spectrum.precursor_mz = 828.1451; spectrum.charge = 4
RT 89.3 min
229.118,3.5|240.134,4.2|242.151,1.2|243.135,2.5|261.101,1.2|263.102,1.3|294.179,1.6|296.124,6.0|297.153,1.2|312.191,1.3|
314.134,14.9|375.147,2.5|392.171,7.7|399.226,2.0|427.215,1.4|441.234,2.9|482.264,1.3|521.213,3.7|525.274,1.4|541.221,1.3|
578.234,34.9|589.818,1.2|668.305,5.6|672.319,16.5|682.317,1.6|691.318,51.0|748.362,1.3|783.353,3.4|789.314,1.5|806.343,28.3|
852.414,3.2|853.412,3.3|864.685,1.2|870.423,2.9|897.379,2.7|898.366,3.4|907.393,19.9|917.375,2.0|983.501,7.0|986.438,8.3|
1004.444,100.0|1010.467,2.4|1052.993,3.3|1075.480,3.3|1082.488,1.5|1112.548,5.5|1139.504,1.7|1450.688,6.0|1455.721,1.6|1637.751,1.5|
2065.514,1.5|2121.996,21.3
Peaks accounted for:
mz,ion
392.171,y3
521.213,y4
578.234,y5
691.318,y6
806.343,y7
907.393,y8
1004.444,y9
1075.480,y10
229.118,b2
672.319,b6
870.423,b8
983.501,b9
1112.548,b10
2121.996,b19
261.101,y2-NH3
375.147,y3-NH3
789.314,y7-NH3
986.438,y9-H2O
852.414,b8-H2O
1052.993,b19-NH3^2
243.135,int. LE
263.102,int. FD
294.179,int. PTL-H2O
296.124,int. PTD-H2O
312.191,int. PTL
314.134,int. PTD
427.215,int. PTDL
441.234,int. EPTL
853.412,b8-H2O iso1
Leading candidate: LDEKGEPTLELNDKGGYFDLAPTDLGENCR
Estimated confidence: 0.99
Alternative assignments: none
PTMs: none
Chemical formula: C142H221N37O52S
Precursor mass error: +0.2 ppm
Explained intensity: 88%
Protein: Glutamine synthetase (glnA, A0A0B6AMQ4)
Species: Priestia megaterium
Precursor neutral mass: 3308.551 Da

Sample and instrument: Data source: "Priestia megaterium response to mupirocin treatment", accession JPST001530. Organism: Priestia megaterium NBRC 15308 = ATCC 14581. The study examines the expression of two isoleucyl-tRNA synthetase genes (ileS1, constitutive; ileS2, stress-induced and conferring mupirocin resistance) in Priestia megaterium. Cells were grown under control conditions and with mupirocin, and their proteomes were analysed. Sample details: strain: NBRC 15308 (ATCC 14581). Protease for the digest: trypsin. The experiment used Q Exactive as its mass spectrometer.